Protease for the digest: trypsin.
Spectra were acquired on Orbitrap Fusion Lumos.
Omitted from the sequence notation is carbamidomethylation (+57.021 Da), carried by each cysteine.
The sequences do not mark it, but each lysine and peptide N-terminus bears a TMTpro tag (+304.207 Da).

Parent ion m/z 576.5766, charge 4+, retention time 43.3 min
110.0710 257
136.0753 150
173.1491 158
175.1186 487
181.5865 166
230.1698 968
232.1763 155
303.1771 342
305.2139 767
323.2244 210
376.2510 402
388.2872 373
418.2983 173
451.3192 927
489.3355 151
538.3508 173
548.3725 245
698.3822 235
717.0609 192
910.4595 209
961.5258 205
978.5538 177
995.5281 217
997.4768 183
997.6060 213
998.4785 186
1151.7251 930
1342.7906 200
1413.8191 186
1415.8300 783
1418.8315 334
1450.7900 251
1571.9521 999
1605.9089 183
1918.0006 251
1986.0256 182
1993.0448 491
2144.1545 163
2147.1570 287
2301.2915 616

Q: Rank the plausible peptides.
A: RIEEEKPDCSK (very strong, 98%)

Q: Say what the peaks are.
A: 305.2139 (cleaved tag), 451.3192 (y1), 538.3508 (y2), 698.3822 (y3), 910.4595 (y5), 961.5258 (b5), 1605.9089 (b8)

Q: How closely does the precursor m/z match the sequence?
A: theoretical_mz=576.5766; error=0.0 ppm.

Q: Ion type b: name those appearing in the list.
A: b5 and b8.

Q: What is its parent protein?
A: Cysteine-rich motor neuron 1 protein (Crim1, Q9JLL0), residues 166 to 176.